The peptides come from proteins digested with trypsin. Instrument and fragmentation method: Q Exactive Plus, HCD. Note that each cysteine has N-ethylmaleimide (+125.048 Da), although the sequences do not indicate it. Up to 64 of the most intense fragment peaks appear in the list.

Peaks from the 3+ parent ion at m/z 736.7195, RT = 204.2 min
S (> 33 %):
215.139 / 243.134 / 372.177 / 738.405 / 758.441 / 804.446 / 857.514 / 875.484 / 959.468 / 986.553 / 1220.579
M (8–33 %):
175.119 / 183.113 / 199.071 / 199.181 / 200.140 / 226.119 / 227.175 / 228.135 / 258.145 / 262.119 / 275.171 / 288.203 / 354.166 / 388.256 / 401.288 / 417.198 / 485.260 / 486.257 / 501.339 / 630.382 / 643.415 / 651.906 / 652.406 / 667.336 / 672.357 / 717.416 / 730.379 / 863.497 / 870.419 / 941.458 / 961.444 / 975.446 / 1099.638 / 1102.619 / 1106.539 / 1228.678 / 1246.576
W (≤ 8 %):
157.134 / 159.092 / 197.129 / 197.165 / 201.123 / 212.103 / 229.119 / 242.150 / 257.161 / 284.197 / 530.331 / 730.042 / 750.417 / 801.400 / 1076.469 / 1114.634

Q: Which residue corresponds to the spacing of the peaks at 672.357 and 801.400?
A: A difference of 129.043 is observed; it matches glutamate (E), residue mass 129.043.

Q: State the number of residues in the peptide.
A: 20 amino acid residues.

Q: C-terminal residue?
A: It is lysine (K).

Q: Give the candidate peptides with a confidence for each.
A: DKLESVESAFNLASSEIIQK
Reliability: 99%
Other candidates: nothing close

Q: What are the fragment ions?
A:
- 226.119: b2-H2O
- 257.161: y2-H2O
- 258.145: y2-NH3
- 275.171: y2
- 388.256: y3
- 417.198: int SSEI
- 486.257: b4
- 501.339: y4
- 630.382: y5
- 667.336: b12(2+)
- 672.357: b6
- 717.416: y6
- 801.400: b7
- 804.446: y7
- 870.419: b8-H2O
- 875.484: y8
- 941.458: b9-H2O
- 959.468: b9
- 1102.619: y10
- 1106.539: b10
- 1220.579: b11
Another precursor seems to contribute: IEELEVDLELLR, charge 2, m/z 735.91; its peaks: y1 175.119, b2 243.134, y2 288.203, b3 372.177, y3 401.288, b4 485.260, y4 530.331, y5 643.415, y6 758.441, y7 857.514, y8 986.553, y9 1099.638, y10 1228.678